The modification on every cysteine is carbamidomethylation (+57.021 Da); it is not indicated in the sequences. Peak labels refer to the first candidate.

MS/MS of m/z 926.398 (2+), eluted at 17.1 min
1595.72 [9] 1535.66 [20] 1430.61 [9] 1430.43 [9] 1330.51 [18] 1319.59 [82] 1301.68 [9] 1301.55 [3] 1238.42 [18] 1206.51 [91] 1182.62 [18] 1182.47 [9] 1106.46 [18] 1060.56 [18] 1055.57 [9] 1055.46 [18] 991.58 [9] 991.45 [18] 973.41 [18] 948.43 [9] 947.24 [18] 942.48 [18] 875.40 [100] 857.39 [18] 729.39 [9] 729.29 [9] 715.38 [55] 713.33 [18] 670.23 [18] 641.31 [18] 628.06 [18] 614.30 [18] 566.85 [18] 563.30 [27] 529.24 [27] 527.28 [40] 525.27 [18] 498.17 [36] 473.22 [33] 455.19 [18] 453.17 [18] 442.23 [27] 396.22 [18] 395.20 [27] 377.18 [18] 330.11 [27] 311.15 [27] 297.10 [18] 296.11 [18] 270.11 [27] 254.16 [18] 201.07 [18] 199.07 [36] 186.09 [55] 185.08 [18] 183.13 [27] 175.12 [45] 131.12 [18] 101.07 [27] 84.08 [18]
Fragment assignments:
- 175.12: y1
- 186.09: b2
- 715.38: y6
- 857.39: y7-18
- 875.40: y7
- 973.41: y8-17
- 1206.51: y10
- 1301.55: y11-18
- 1319.59: y11
- 1430.61: y12-18
- 1535.66: y13
Peptide call: GQMSEITDDCPSLQDR (probable, 90%)
Backbone bonds with an ion: 7 of 15; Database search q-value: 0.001; Measured neutral mass: 1850.781 Da; Order not fixed by the main ion series: G1-Q2, S4-E5, T7-D9, P11-D15

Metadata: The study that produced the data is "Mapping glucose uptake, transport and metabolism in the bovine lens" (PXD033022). The sample is from Bos taurus. The digestion used trypsin. Acquisition was done on TripleTOF 5600.